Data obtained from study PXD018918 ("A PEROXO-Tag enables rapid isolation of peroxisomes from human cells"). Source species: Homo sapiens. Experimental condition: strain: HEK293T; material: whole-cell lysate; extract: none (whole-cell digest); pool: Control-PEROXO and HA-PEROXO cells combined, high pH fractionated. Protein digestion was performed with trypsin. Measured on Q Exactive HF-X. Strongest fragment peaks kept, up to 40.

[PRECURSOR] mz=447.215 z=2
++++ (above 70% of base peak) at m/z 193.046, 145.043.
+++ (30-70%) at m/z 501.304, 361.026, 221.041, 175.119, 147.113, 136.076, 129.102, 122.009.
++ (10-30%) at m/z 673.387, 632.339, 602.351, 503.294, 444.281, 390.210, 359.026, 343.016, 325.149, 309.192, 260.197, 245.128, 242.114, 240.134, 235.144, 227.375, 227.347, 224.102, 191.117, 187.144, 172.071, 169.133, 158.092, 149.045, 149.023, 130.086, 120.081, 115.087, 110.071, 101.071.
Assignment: C(mmts)AATGPSIK
Assignment confidence: 0.99
Mods: methylthio (MMTS) blocking on C1
Chemical formula: C36H64N10O12S2
Monoisotopic mass: 892.4147 Da
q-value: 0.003
Neutral mass: 892.415 Da
Peptide ends: one end was not made by the enzyme
Residues the ladder does not order: C1-A2, P6-S7
Annotated peaks: 122.009 (a1) | 129.102 (y1-18) | 130.086 (y1-17) | 147.113 (y1) | 193.046 (a2) | 221.041 (b2) | 224.102 (internal GPS-18) | 242.114 (internal GPS) | 260.197 (y2) | 444.281 (y4) | 501.304 (y5) | 602.351 (y6) | 673.387 (y7)